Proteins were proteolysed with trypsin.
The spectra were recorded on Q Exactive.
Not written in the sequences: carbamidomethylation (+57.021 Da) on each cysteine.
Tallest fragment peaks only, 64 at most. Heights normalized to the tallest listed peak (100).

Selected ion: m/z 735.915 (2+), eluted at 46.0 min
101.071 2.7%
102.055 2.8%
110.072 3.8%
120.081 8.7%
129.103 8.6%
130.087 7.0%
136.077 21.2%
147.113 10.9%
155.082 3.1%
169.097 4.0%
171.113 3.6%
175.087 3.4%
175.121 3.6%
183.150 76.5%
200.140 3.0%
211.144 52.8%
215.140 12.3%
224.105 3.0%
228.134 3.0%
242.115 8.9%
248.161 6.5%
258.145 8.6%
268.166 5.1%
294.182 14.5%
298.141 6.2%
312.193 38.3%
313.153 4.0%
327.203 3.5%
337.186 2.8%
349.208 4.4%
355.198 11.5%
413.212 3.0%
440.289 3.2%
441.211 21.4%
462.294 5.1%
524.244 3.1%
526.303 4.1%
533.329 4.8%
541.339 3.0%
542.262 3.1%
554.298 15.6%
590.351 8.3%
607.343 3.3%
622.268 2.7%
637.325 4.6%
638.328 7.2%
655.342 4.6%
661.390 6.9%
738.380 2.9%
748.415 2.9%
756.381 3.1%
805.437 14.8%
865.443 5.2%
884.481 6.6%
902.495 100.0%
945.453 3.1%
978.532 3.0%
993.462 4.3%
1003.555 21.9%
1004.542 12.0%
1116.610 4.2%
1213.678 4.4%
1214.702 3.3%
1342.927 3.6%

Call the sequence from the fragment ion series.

A precursor at m/z 735.915 with charge 2+ means a neutral mass of 1469.815 Da.

y ions in order from the C-terminus, measured from water plus a proton (19.018):
y1 147.113: +128.095 = K
y2 248.161: +101.048 = T
y3 349.208: +101.047 = T
y4 462.294: +113.086 = L/I
y5 533.329: +71.035 = A
y6 590.351: +57.022 = G
y7 661.390: +71.039 = A
y8 748.415: +87.025 = S
y9 805.437: +57.022 = G
y10 902.495: +97.058 = P
y? 1213.678: +311.183 = an unassigned stretch
From the last y ion to the intact peptide (MH+): 257.14 = possibly E + K, or R + T (order not shown)

For the b series, read from the N-terminus and start from a proton (1.007):
b? 258.145: +257.138 = possibly E + K, or R + T (order not shown)
b? 355.198: +97.053 = P

Given the precursor mass, the b ion at 355.198 and the y ion at 902.495 break bonds that are 214.14 apart: possibly L/I + T (order not shown)

Putting the steps together: {257.138}P{214.14}PGSAGALTTK. This is not a full sequence. L is written for L/I.

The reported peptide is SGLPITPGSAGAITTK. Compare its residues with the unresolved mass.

SGL accounts for the 257.138 gap (calc. 257.138).
IT accounts for the 214.14 gap (calc. 214.132).
Whole peptide: calculated 1469.809 Da, measured 1469.815.

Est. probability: 99%
Explained peaks: y1-H2O at 129.103, y1-NH3 at 130.087, y1 at 147.113, internal-PGS-H2O at 224.105, internal-PGS at 242.115, y2 at 248.161, b3 at 258.145, internal-GLP at 268.166, internal-PIT-H2O at 294.182, internal-PIT at 312.193, internal-PGSA at 313.153, a4 at 327.203, b4-H2O at 337.186, y3 at 349.208, b4 at 355.198, internal-PGSAGA at 441.211, y4 at 462.294, y5 at 533.329, y6 at 590.351, y13 2+ at 607.343, y7 at 661.390, y8 at 748.415, y9 at 805.437, y10-H2O at 884.481, y10 at 902.495, y13 at 1213.678